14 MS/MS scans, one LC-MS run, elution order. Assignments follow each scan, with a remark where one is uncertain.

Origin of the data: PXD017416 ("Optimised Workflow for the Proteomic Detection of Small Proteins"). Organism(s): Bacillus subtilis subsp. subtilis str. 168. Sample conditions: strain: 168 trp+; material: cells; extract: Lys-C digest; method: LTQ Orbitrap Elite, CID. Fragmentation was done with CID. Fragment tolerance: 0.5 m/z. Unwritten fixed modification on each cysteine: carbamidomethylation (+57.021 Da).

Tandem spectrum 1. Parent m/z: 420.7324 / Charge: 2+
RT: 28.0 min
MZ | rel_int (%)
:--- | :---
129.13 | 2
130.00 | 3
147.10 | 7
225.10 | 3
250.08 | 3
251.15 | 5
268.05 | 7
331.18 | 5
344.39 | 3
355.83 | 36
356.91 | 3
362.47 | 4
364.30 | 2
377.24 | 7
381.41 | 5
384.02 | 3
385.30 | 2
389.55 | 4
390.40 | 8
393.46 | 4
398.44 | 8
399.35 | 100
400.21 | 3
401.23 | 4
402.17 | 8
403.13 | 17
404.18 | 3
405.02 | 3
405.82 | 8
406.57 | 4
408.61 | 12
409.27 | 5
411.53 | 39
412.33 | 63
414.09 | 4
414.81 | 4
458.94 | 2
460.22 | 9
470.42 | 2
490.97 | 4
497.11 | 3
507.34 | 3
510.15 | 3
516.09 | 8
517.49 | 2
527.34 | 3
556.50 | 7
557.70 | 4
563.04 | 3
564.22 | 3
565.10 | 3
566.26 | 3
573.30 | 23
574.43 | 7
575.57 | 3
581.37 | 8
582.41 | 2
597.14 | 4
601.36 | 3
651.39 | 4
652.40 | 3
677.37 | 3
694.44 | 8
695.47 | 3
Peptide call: [Carbamyl]-SHIEALK
Confidence: fairly confident
Lower-ranked matches: n/a
Error: +0.2 ppm
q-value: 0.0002
Observed mass: 839.450 Da
Order not shown by the fragments: A5-L6
Annotated peaks: 147.10: y1 | 250.08: b2-18 | 268.05: b2 | 331.18: y3 | 355.83: y6(2+) | 411.53: precursor-18(2+) | 460.22: y4 | 510.15: b4 | 573.30: y5 | 574.43: y5 M+1 | 694.44: b6 | 695.47: b6 M+1

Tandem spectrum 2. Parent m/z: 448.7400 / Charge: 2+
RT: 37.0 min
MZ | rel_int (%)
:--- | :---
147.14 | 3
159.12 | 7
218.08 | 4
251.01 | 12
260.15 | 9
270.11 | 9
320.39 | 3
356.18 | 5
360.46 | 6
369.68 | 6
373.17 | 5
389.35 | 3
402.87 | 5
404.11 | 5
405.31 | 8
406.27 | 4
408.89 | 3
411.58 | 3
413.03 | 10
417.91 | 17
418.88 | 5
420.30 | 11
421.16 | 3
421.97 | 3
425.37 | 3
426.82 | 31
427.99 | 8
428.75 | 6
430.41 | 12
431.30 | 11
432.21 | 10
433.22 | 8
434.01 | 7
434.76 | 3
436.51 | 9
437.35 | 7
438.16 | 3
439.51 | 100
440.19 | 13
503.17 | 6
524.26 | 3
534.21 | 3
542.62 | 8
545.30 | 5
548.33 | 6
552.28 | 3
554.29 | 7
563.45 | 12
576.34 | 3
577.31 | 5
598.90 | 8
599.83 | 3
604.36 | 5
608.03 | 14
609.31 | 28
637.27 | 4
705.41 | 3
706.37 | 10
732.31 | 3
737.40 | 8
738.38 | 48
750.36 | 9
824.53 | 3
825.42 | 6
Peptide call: [Carbamyl]-TDLTYIK
Confidence: doubtful
Lower-ranked matches: YEKSELK (doubtful)
The evidence is split between these peptides.
Observed mass: 895.465 Da
Annotated peaks (first sequence): 147.14: y1 | 260.15: y2 or b2 | 373.17: b3 | 405.31: y3-18 | 439.51: precursor-18(2+) | 524.26: y4 | 609.31: a5 | 732.31: b6-18 | 750.36: b6

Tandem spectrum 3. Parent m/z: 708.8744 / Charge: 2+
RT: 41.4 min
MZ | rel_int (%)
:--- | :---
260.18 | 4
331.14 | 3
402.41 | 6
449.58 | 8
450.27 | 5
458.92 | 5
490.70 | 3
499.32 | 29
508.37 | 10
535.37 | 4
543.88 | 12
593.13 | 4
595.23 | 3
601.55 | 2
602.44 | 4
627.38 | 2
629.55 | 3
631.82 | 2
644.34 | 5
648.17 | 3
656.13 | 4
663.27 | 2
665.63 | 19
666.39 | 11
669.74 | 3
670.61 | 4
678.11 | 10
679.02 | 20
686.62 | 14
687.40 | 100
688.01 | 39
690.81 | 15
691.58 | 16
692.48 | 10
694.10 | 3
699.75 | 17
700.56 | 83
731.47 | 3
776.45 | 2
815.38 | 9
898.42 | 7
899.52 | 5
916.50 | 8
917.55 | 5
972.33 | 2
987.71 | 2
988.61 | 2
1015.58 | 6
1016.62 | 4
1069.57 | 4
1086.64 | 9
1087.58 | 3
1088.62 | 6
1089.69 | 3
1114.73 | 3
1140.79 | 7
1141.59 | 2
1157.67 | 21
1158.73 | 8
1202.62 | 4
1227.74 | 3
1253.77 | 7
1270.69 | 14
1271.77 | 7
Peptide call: [Carbamyl]-TRQQEETVAALK
Confidence: leaning
Lower-ranked matches: n/a
Observed mass: 1415.734 Da
Annotated peaks: 260.18: y2 | 402.41: y4 | 499.32: b8-18(2+) | 508.37: b8(2+) | 543.88: b9(2+) | 602.44: y6 | 699.75: precursor-18(2+) | 731.47: y7 | 815.38: b6 | 898.42: b7-18 | 916.50: b7 | 917.55: b7 M+1 | 1015.58: b8 | 1016.62: b8 M+1 | 1069.57: b9-17 | 1086.64: b9 | 1087.58: b9 M+1 | 1157.67: b10 | 1158.73: b10 M+1 | 1253.77: b11-17 | 1270.69: b11 | 1271.77: b11 M+1

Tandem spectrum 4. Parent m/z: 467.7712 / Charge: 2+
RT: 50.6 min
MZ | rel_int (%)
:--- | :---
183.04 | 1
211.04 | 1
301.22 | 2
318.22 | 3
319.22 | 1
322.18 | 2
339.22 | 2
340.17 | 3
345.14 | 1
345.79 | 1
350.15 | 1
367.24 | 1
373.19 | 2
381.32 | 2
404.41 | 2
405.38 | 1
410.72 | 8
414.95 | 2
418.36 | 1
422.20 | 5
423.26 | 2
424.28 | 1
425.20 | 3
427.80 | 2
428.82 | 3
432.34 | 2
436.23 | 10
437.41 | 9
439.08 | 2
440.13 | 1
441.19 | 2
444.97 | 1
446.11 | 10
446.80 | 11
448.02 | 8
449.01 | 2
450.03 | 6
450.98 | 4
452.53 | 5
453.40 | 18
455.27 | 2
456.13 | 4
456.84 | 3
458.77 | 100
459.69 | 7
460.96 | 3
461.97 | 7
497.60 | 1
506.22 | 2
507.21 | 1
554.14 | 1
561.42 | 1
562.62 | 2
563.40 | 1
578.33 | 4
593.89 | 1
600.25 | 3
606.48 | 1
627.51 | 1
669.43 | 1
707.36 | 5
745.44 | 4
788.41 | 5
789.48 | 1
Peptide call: no confident match
Observed mass: 933.528 Da

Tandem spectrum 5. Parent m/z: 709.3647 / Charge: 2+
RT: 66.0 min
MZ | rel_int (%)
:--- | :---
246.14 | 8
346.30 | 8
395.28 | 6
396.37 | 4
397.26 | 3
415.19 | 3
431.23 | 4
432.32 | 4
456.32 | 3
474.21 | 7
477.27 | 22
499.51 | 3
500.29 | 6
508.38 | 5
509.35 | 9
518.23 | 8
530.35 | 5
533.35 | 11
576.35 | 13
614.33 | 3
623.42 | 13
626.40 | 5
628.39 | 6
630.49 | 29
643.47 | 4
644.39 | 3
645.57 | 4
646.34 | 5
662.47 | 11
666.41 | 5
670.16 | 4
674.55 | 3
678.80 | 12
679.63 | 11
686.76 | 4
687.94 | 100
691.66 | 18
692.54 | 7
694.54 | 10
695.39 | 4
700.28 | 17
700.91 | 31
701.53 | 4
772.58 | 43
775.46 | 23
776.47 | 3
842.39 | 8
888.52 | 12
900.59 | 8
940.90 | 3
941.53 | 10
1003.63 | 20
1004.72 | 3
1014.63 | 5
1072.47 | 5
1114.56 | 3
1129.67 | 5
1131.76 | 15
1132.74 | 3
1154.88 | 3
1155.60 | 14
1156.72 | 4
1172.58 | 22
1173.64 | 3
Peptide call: [Carbamyl]-DKQDILETADVK
Confidence: fairly confident
Lower-ranked matches: n/a
Error: +3.7 ppm
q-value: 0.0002
Observed mass: 1416.715 Da
Order not shown by the fragments: A9-D10, V11-K12
Annotated peaks: 246.14: y2 | 432.32: y4 | 530.35: b4 | 533.35: y5 | 626.40: b5-17 | 630.49: y11(2+) | 643.47: b5 | 662.47: y6 | 700.28: precursor-18(2+) | 775.46: y7 | 776.47: y7 M+1 | 888.52: y8 | 1003.63: y9 | 1004.72: y9 M+1 | 1114.56: y10-17 | 1131.76: y10 | 1132.74: y10 M+1 | 1155.60: b10-17 | 1156.72: b10-17 M+1 | 1172.58: b10 | 1173.64: b10 M+1

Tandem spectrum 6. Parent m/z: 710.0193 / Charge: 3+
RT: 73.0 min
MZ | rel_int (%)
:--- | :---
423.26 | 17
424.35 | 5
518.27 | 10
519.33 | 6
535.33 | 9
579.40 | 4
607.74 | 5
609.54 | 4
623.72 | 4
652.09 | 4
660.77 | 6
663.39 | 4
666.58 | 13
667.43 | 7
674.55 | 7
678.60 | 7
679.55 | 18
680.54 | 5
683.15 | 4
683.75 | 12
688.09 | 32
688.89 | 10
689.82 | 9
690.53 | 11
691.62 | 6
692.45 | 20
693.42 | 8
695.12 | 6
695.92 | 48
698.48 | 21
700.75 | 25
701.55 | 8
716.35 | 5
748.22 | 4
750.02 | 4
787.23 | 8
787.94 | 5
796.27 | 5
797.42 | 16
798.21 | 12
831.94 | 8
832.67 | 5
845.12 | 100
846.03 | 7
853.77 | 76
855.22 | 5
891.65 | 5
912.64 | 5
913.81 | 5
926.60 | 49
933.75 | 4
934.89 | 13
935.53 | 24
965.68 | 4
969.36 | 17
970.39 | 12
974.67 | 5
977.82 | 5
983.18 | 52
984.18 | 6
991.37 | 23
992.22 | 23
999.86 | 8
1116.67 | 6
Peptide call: [Carbamyl]-RGYDVVASTGNREAADYLK
Confidence: leaning
Lower-ranked matches: n/a
Observed mass: 2127.036 Da
Annotated peaks: 423.26: y3 | 424.35: y3 M+1 | 518.27: b4-17 | 535.33: b4 | 698.48: y13(2+) | 797.42: y15(2+) | 853.77: b16(2+) | 934.89: b17(2+) | 991.37: b18(2+)

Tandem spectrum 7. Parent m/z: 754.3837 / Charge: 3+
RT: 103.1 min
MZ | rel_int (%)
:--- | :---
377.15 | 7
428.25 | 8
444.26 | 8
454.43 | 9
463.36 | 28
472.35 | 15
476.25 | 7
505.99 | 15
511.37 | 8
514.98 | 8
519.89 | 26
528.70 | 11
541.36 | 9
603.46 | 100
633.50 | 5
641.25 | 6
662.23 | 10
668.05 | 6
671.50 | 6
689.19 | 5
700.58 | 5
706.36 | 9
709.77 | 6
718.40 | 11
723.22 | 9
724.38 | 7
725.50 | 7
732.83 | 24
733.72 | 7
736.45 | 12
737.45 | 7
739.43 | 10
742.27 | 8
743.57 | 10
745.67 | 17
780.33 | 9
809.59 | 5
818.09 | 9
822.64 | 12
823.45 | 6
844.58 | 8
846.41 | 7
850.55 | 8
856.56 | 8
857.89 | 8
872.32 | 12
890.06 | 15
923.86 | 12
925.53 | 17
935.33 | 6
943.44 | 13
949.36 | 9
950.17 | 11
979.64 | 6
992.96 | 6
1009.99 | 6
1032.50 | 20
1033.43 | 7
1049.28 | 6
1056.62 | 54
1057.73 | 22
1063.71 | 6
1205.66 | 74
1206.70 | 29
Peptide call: REAALSNNSIPEEVYDNLVK
Confidence: fairly confident
Lower-ranked matches: n/a
Error: -1.9 ppm
Observed mass: 2260.129 Da
Order not shown by the fragments: R1-A4, S6-N7, P11-E13, V14-K20
Annotated peaks: 428.25: b4 | 472.35: b9(2+) | 519.89: b10-18(2+) | 528.70: b10(2+) | 541.36: b5 | 603.46: y10(2+) | 706.36: b13(2+) | 742.27: b7 | 850.55: y7 | 856.56: b8 | 925.53: b9-18 | 943.44: b9 | 1056.62: b10 | 1057.73: b10 M+1 | 1205.66: y10 | 1206.70: y10 M+1

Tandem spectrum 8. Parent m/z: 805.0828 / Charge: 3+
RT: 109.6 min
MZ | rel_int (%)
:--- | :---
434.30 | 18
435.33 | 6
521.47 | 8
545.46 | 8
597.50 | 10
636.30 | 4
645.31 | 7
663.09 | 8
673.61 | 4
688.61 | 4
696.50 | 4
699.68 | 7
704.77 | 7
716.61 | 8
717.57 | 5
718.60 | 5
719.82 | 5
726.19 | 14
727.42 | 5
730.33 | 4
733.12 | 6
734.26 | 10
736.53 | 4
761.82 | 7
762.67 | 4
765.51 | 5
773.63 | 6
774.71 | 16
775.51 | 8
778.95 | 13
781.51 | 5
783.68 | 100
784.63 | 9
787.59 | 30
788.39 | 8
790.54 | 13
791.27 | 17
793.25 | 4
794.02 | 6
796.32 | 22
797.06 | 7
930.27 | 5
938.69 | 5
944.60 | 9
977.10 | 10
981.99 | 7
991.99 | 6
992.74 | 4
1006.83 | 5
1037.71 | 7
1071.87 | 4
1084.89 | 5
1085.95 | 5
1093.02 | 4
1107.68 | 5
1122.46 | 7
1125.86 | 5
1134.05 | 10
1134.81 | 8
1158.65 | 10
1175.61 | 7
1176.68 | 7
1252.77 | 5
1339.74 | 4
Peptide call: VATYDLKPEMSAYEVK[Carbamyl]DALVK
Confidence: leaning
Lower-ranked matches: n/a
Observed mass: 2412.227 Da
Annotated peaks: 545.46: y5 | 716.61: y6 | 944.60: y8 | 992.74: b17(2+) | 1107.68: y9 | 1134.05: b20(2+)

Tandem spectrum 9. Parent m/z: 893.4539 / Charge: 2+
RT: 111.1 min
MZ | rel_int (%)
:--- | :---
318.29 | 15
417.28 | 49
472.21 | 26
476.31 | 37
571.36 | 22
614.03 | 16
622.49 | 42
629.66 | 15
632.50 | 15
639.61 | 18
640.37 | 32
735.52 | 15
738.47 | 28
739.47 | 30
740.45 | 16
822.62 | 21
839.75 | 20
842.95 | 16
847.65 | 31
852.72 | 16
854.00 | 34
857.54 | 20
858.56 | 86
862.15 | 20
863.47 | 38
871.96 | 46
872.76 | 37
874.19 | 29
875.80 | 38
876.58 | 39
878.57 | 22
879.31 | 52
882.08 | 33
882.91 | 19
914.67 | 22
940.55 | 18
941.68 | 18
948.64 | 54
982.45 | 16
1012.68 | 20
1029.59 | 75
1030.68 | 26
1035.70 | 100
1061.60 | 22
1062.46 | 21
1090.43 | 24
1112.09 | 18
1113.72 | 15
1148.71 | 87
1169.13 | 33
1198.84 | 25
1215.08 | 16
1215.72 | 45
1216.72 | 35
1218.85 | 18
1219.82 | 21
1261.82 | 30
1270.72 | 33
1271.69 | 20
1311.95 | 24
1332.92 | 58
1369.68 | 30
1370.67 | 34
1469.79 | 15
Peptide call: [Carbamyl]-LDAEVSVDGNNLVVNGK
Confidence: leaning
Lower-ranked matches: n/a
Observed mass: 1784.893 Da
Annotated peaks: 318.29: y3 | 417.28: y4 | 472.21: b4 | 571.36: b5 | 640.37: b6-18 | 739.47: b7-18 | 740.45: b7-18 M+1 | 857.54: y8 | 914.67: y9 | 1029.59: y10 | 1030.68: y10 M+1 | 1215.72: y12 | 1216.72: y12 M+1 | 1270.72: b12 | 1271.69: b12 M+1 | 1369.68: b13

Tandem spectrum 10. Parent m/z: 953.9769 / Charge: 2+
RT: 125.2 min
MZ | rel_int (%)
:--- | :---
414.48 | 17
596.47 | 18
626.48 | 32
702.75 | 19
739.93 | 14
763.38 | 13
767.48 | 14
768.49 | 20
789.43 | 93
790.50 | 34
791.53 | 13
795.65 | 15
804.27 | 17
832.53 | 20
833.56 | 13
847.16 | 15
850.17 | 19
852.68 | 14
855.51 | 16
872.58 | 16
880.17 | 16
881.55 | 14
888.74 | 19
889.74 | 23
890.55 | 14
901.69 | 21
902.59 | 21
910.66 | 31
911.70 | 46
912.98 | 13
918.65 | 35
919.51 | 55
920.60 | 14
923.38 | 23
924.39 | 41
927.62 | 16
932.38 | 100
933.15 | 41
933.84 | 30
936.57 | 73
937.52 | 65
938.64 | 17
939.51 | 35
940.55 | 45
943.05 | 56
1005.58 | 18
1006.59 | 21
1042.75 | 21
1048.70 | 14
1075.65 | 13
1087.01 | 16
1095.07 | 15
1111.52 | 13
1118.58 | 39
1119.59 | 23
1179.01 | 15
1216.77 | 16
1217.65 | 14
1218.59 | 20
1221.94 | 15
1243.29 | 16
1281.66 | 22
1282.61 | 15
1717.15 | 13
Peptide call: not identified
Observed mass: 1905.939 Da

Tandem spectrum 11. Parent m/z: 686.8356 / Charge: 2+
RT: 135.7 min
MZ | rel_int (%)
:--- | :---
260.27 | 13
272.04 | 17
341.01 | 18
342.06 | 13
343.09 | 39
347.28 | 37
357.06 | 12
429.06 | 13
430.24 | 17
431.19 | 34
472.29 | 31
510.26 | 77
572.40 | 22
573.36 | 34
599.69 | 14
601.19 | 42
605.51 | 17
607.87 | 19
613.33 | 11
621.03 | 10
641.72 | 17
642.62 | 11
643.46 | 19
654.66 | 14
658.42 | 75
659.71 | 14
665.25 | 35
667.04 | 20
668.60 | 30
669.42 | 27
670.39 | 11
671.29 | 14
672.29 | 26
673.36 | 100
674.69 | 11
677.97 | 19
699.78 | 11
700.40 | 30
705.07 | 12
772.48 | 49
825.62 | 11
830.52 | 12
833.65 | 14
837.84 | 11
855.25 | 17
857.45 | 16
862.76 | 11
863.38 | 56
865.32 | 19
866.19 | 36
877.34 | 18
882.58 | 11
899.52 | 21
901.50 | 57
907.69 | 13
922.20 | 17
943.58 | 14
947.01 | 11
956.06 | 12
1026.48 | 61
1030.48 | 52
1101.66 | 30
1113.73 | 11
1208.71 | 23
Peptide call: [Carbamyl]-DIAEEVYYSLK
Confidence: fairly confident
Lower-ranked matches: n/a
Error: +0.6 ppm
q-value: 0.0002
Observed mass: 1371.657 Da
Order not shown by the fragments: L10-K11
Annotated peaks: 260.27: y2 | 272.04: b2 | 343.09: b3 | 347.28: y3 | 472.29: b4 | 510.26: y4 | 601.19: b5 | 607.87: y10(2+) | 673.36: y5 | 677.97: precursor-18(2+) | 700.40: b6 | 772.48: y6 | 863.38: b7 | 901.50: y7 | 1026.48: b8 | 1030.48: y8 | 1101.66: y9 | 1208.71: b10-18

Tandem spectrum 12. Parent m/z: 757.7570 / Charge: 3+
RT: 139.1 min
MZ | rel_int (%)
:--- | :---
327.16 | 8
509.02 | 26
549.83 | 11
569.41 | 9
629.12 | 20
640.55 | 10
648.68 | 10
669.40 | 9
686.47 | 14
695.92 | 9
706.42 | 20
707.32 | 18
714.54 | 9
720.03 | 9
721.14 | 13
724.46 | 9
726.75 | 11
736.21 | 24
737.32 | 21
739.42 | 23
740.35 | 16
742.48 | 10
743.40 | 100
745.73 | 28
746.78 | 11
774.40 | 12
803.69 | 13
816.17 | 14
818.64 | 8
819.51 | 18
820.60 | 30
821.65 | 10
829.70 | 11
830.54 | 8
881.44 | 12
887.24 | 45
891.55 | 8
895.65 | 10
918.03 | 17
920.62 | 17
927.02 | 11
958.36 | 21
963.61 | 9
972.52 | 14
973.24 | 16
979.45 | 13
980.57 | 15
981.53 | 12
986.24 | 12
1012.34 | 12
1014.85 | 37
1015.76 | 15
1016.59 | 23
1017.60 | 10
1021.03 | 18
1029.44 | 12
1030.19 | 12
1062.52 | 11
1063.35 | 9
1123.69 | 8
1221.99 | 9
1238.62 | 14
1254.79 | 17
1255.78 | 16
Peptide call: VIDNNIIVLEDLTLDTAK[Carbamyl]TK
Confidence: leaning
Lower-ranked matches: VIDNNIIVLEDLTLDTAKTK[Carbamyl] (doubtful)
Too few site-determining ions to place the modification firmly.
Observed mass: 2270.249 Da
Annotated peaks (first sequence): 669.40: b6 | 695.92: y12(2+) | 706.42: y6 | 745.73: y13(2+) | 819.51: y7 | 881.44: b8 | 891.55: b16(2+) | 920.62: y8 | 927.02: b17(2+) | 972.52: y17(2+) | 1016.59: y9-17 | 1017.60: y9-17 M+1 | 1030.19: y18(2+) | 1123.69: b10 | 1238.62: b11

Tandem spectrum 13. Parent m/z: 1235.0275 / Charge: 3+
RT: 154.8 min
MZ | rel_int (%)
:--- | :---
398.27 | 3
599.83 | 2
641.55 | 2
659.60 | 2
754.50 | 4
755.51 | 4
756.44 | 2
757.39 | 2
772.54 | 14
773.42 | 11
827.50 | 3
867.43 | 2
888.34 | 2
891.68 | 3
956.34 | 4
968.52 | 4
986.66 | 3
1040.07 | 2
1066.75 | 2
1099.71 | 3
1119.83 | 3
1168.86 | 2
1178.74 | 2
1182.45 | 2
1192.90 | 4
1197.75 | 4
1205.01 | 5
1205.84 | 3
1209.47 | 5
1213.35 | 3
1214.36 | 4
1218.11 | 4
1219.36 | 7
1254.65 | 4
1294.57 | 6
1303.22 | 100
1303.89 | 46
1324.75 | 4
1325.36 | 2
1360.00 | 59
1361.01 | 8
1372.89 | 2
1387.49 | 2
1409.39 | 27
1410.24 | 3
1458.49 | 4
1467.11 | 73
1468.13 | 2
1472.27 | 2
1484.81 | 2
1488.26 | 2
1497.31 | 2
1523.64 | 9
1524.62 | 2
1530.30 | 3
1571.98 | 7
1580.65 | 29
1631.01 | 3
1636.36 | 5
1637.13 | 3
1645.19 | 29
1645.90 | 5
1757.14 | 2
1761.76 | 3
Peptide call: [Carbamyl]-ATTVENLDVIPATIQLAGAEIELVPTISREVRLK
Confidence: doubtful
Lower-ranked matches: n/a
Observed mass: 3702.061 Da
Annotated peaks: 599.83: y10(2+) | 772.54: b7 | 891.68: y15(2+) | 968.52: b9-18 | 986.66: b9 | 1099.71: b10 | 1303.22: y24(2+) | 1530.30: b29(2+)

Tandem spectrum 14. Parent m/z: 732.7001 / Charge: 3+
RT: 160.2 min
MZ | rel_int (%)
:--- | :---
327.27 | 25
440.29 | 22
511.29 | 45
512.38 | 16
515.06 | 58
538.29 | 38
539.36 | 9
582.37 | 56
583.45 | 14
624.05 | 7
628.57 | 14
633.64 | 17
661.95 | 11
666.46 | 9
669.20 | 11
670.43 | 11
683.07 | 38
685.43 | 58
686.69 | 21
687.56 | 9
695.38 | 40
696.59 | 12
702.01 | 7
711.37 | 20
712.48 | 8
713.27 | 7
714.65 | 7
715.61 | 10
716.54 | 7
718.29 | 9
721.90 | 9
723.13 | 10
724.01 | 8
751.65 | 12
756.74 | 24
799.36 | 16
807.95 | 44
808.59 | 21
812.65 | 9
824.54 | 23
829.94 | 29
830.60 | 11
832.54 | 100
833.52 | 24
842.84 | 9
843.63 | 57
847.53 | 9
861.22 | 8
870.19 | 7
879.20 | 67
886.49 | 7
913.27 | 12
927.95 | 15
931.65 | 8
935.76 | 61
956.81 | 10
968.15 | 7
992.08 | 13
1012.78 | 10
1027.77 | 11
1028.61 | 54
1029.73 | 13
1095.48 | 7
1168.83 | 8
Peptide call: [Carbamyl]-GLLLAAIEDNDPVFFFEDK
Confidence: fairly confident
Lower-ranked matches: n/a
Error: -0.1 ppm
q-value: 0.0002
Observed mass: 2195.078 Da
Order not shown by the fragments: G1-L2, D9-D11, F16-E17, D18-K19
Annotated peaks: 327.27: b3 | 440.29: b4 | 511.29: b5 | 512.38: b5 M+1 | 515.06: y8(2+) | 538.29: y4 | 539.36: y4 M+1 | 582.37: b6 | 583.45: b6 M+1 | 633.64: b12(2+) | 683.07: b13(2+) | 685.43: y5 | 695.38: b7 | 751.65: y12(2+) | 756.74: b14(2+) | 807.95: y13(2+) | 824.54: b8 | 829.94: b15(2+) | 832.54: y6 | 833.52: y6 M+1 | 843.63: y14(2+) | 870.19: y15-18(2+) | 879.20: y15(2+) | 931.65: y7 | 935.76: y16(2+) | 968.15: b17(2+) | 992.08: y17(2+) | 1028.61: y8 | 1029.73: y8 M+1